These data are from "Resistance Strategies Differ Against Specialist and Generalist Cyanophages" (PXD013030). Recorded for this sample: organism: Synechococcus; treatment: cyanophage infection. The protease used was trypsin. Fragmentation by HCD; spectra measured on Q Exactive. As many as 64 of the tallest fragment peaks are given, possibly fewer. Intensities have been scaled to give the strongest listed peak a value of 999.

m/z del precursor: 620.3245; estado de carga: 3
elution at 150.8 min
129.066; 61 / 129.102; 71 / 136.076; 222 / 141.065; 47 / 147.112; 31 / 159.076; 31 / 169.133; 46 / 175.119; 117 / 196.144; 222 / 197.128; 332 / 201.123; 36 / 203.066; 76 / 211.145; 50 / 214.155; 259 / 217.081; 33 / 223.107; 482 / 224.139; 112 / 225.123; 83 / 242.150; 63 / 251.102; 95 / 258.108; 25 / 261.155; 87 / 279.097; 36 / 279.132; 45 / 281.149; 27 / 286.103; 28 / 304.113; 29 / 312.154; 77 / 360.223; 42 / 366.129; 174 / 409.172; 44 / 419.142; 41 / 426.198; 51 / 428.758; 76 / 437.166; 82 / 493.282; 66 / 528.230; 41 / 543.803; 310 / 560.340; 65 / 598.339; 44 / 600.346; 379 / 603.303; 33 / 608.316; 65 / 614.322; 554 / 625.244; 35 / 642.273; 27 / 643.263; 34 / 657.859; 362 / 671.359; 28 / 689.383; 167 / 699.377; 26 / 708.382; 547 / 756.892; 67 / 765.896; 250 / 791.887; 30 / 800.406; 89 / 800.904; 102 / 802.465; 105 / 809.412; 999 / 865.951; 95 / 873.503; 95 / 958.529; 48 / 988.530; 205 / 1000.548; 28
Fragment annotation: 175.119 y1, 428.758 y7++, 493.282 y8++, 543.803 y9++, 600.346 y10++, 657.859 y11++, 708.382 y12++, 765.896 y13++, 809.412 y14++, 865.951 y15++, 242.150 b2, 598.339 y5-NH3, 699.377 y12-H2O++, 756.892 y13-H2O++, 800.406 y14-H2O++, 800.904 y14-NH3++, 224.139 b2-H2O, 225.123 b2-NH3, 312.154 b3-NH3, 426.198 b4-H2O, 528.230 b5-NH3, 642.273 b6-H2O, 214.155 a2, 614.322 precursor-H2O+++, 201.123 internal-LS, 203.066 internal-SD, 217.081 internal-DT, 258.108 internal-EQ, 286.103 internal-SDT-H2O, 304.113 internal-SDT, 419.142 internal-SDTD
Candidate: QLSDTDITEQINGLRR, 99%
Formula: C76H131N25O29 | Monoisotopic mass: 1857.9545 Da | Error: -1.5 ppm | Backbone bonds with an ion: 10 of 15 | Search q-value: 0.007 | Neutral mass: 1857.952 Da